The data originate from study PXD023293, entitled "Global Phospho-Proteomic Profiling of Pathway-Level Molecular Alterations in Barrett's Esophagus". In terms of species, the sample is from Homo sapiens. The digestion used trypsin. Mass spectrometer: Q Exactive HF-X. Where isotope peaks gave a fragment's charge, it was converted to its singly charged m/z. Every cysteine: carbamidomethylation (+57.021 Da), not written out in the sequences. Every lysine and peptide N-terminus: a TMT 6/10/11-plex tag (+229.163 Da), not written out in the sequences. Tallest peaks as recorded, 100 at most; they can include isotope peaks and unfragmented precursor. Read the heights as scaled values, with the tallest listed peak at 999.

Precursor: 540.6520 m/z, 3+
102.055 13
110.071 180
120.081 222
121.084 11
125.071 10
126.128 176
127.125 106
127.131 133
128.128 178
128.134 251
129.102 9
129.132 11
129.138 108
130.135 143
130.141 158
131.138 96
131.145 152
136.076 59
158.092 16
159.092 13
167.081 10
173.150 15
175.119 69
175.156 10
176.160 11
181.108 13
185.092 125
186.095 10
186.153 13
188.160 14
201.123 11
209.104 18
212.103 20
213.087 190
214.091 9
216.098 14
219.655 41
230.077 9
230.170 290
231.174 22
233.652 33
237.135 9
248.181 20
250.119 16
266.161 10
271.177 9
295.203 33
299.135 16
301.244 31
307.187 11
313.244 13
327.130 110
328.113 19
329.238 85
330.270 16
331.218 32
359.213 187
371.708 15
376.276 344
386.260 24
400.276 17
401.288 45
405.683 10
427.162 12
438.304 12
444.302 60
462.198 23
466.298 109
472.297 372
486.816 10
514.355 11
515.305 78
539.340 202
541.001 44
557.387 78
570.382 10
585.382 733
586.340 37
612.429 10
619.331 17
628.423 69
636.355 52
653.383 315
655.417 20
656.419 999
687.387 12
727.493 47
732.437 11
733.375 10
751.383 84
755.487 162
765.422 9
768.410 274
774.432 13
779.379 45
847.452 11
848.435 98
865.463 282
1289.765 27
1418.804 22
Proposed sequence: ELLAVPDNYK [very high]
Elemental formula: C69[13C]8H124N14[15N]2O21
Calculated monoisotopic mass: 1618.9336 Da
Measured neutral mass: 1618.934 Da
Labelled peaks: {"102.055": "immonium E", "126.128": "reporter", "127.125": "reporter", "127.131": "reporter", "128.128": "reporter", "128.134": "reporter", "129.132": "reporter", "129.138": "reporter", "130.135": "reporter", "130.141": "reporter", "131.138": "reporter", "131.145": "reporter", "136.076": "immonium Y", "185.092": "int(PD-CO)", "186.095": "int(PD-CO) 13C", "213.087": "int(PD)", "214.091": "int(PD) 13C", "230.077": "int(DN)", "230.170": "whole tag", "231.174": "whole tag 13C", "327.130": "int(PDN)", "331.218": "a1", "359.213": "b1", "376.276": "y1", "444.302": "a2", "472.297": "b2", "557.387": "a3", "585.382": "b3", "628.423": "a4", "636.355": "y3-NH3", "653.383": "y3", "656.419": "b4", "727.493": "a5", "751.383": "y4-NH3", "755.487": "b5", "768.410": "y4", "847.452": "y5-H2O", "848.435": "y5-NH3", "865.463": "y5"}